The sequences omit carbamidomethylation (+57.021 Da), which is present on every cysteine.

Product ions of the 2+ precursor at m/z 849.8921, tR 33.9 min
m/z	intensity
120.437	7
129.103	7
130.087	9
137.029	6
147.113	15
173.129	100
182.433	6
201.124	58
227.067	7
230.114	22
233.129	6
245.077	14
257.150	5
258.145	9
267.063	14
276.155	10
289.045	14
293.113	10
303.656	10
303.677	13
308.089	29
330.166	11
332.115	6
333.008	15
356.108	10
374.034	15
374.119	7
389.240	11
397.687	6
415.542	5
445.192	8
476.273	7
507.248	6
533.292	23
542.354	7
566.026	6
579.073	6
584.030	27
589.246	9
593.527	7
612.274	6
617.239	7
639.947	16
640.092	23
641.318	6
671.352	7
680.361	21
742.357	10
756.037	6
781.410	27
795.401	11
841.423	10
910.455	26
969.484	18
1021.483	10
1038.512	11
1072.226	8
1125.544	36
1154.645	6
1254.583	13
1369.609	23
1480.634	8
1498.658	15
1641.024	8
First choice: SLEDESQETFGSLEK
How sure: firm, 99%
PTMs: none
Chemical formula: C71H111N17O31
Theoretical neutral mass: 1697.7632 Da
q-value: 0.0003
Protein's organism: Mus musculus
Measured neutral mass: 1697.770 Da
Stretches of unproven order: S1-L2
What each peak is:
173.129: a2
201.124: b2
1125.544: y10
781.410: y7
910.455: y8
533.292: y5
1369.609: y12
680.361: y6
1498.658: y13
147.113: y1
245.077: int(ED)
1254.583: y11
1038.512: y9
330.166: b3
389.240: y3
356.108: int(EDE-18)
276.155: y2
1021.483: y9-17
258.145: y2-18
130.087: y1-17
1480.634: y13-18
445.192: b4
476.273: y4
227.067: int(ED-18)
374.119: int(EDE)
129.103: y1-18

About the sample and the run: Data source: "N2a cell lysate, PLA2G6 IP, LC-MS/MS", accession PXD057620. Species: Mus musculus. Sample details: strain: N2a; material: cell lysate; treatment: PLA2G6 antibody pull-down; medium: DMEM with 10% fetal bovine serum; extract: co-immunoprecipitation, in-gel trypsin digest. Protein cleavage by trypsin. Acquisition details: instrument Q Exactive, fragmentation HCD.